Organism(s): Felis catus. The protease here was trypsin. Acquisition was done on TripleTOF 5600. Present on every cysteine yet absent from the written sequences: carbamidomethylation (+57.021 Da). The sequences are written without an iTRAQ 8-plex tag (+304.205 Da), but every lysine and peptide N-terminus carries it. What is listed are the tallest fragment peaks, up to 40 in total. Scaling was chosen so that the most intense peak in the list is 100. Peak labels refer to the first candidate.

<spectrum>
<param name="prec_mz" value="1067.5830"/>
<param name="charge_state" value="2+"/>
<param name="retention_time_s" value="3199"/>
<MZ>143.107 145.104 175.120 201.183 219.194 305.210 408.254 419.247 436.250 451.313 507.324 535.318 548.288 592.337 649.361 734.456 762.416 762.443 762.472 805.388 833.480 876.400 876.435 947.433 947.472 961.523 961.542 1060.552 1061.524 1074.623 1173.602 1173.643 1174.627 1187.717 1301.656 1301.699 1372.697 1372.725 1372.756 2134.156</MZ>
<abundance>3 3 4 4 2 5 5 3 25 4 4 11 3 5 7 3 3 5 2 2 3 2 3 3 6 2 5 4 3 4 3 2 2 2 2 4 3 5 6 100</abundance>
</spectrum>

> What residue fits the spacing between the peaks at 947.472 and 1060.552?
gap=113.080; residue=leucine or isoleucine (L/I); residue mass=113.084

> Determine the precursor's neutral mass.
It comes to 2133.151 Da, via (m/z − 1.00728) × 2.

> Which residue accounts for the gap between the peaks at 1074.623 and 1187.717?
That is a gap of 113.094, so it matches leucine or isoleucine (L/I) (residue mass 113.084).

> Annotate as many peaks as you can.
y1 175.12
y3 419.25
y4 548.29
y6 805.39
y7 876.44
y8 947.47
y9 1060.55
y10 1173.64
y11 1301.70
y12 1372.73
b1 436.25
b2 535.32
b3 592.34
b4 649.36
b5 762.44
b6 833.48
b7 961.54
b8 1074.62
b9 1187.72
a1 408.25
a2 507.32
a5 734.46

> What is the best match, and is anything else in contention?
MVGGIAQIIAAQEEMLR
Confidence: 0.99

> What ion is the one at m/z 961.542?
The ion at m/z 961.542 is b7, corresponding to the first 7 residues (MVGGIAQ), charge 1+.

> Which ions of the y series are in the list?
y1, y3, y4, y6, y7, y8, y9, y10, y11 and y12.